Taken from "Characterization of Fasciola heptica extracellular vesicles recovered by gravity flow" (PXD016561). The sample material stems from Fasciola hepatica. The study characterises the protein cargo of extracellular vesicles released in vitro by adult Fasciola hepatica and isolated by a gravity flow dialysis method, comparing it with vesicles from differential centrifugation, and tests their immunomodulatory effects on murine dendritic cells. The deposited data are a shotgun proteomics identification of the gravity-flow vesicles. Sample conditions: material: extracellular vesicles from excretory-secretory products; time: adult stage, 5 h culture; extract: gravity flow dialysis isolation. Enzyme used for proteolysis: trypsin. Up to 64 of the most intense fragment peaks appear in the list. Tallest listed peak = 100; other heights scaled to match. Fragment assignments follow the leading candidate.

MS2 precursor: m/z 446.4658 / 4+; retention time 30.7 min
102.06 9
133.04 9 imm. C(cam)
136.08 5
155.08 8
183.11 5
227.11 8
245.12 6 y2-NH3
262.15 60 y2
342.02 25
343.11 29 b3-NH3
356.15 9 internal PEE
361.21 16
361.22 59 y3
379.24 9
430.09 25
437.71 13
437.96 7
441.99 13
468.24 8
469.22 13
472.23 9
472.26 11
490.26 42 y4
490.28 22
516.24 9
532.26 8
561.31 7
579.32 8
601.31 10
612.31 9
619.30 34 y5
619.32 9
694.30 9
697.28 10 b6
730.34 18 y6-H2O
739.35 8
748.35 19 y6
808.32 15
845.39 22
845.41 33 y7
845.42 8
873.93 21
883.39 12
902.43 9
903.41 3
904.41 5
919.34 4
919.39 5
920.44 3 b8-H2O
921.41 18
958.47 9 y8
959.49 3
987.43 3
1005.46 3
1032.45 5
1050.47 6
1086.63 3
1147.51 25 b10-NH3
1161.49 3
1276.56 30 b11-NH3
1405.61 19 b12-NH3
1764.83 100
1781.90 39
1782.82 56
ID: QAC(+57.02)AEHKLPEEEVSR
Certainty: very high
PTMs: carbamidomethylation on C3; Formula: C73H119N23O27S; Theoretical neutral mass: 1781.8366 Da; Explained intensity: 40%; Cleavages seen: 8 of 14; Protein: CaBP4 (I6U578); Protein positions: 36-50; Protein's organism: Fasciola hepatica; Precursor neutral mass: 1781.834 Da; Order taken from the database: Q1-H6, S14-R15